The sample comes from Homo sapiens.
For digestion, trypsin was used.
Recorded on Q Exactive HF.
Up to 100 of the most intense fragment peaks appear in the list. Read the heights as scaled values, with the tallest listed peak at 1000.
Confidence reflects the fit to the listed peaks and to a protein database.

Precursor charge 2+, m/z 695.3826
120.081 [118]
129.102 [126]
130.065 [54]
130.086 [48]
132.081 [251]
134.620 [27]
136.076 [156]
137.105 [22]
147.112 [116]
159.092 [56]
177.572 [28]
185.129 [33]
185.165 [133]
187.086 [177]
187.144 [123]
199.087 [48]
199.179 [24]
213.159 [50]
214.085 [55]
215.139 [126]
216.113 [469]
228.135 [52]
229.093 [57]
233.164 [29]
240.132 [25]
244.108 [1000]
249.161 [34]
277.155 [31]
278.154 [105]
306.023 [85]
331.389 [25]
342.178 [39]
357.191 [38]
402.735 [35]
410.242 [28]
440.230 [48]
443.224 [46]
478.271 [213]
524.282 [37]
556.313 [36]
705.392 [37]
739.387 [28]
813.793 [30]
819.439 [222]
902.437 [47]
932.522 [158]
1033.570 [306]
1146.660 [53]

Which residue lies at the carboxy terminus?
That is lysine (K).

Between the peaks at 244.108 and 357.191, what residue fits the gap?
The residue mass of leucine or isoleucine (L/I) is 113.084, which matches the gap of 113.083.

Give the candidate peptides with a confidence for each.
GWLTINNISLMK, firm

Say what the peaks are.
ion	m/z
b2	244.108
a2	216.113
y9	1033.570
y7	819.439
y4	478.271
y8	932.522
y1-H2O	129.102
LT internal	215.139
LT-CO internal	187.144
y1	147.112
y2	278.154
NN internal	229.093
Imm-W	159.092
y10	1146.660
IN internal	228.135
b4-H2O	440.230
y1-NH3	130.086
TINN internal	443.224
INN internal	342.178
b3	357.191
y6	705.392